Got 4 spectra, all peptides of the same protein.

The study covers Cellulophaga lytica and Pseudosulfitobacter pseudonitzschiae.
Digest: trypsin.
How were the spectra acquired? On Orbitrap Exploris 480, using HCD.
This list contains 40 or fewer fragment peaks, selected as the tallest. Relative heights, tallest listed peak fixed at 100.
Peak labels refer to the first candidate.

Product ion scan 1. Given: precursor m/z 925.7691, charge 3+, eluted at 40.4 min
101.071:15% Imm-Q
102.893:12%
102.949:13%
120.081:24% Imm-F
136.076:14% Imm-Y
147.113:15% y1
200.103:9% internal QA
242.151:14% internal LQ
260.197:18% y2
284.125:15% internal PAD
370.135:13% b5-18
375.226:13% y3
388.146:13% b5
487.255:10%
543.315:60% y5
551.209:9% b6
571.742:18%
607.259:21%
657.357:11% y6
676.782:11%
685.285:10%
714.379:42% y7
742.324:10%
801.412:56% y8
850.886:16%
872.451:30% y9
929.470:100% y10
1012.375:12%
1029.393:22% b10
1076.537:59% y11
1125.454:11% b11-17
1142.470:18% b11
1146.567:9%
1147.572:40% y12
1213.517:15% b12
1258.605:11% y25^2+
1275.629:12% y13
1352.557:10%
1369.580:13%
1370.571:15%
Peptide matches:
#1 SGDGAYNNSYLASSLQAFGASGNPADLK [very high]

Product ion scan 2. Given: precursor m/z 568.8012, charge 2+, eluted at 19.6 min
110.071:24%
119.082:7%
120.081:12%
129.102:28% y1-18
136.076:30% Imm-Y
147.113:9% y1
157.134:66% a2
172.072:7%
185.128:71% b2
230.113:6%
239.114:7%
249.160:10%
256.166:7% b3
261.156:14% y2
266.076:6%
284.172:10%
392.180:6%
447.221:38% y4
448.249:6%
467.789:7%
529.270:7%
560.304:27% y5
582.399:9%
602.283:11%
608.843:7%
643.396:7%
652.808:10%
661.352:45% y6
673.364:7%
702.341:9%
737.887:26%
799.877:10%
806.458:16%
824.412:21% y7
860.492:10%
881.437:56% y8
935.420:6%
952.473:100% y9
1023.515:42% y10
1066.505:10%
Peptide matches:
#1 LAAGYTLGENK [very high]

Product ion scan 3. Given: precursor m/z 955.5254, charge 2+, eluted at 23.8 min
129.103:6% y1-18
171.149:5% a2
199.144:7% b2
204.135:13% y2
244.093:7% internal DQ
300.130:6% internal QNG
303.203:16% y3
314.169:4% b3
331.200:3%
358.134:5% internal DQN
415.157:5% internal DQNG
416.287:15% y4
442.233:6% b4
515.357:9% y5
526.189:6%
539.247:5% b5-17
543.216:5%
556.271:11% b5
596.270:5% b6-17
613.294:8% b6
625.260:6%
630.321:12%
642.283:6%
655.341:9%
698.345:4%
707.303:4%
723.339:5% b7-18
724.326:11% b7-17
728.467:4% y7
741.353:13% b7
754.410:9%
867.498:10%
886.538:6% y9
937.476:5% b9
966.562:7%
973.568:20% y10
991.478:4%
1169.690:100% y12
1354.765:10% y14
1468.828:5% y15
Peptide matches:
#1 VVDQNGQPVSSANVVIVGK [very high]

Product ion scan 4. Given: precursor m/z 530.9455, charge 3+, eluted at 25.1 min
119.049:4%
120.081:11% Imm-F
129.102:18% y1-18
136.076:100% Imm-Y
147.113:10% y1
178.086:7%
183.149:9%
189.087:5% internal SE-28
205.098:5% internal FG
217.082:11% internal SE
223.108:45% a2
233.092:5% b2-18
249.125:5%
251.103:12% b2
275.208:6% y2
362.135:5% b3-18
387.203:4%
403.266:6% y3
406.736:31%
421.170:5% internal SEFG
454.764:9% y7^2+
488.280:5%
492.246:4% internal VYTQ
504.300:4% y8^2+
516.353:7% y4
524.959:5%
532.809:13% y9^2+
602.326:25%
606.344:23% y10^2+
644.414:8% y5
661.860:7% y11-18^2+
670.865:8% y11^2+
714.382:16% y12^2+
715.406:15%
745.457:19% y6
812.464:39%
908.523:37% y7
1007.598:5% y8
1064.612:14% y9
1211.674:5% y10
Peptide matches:
#1 YSEFGVYTQIQKK [very high]

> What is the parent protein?
TonB-dependent receptor (Celly_1047, F0RES1, Cellulophaga lytica).

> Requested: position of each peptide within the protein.
VVDQNGQPVSSANVVIVGK (26-44), YSEFGVYTQIQKK (570-582), LAAGYTLGENK (610-620), SGDGAYNNSYLASSLQAFGASGNPADLK (685-712).

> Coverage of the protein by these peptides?
The sequence coverage is 71 of 934 residues, equal to 8%.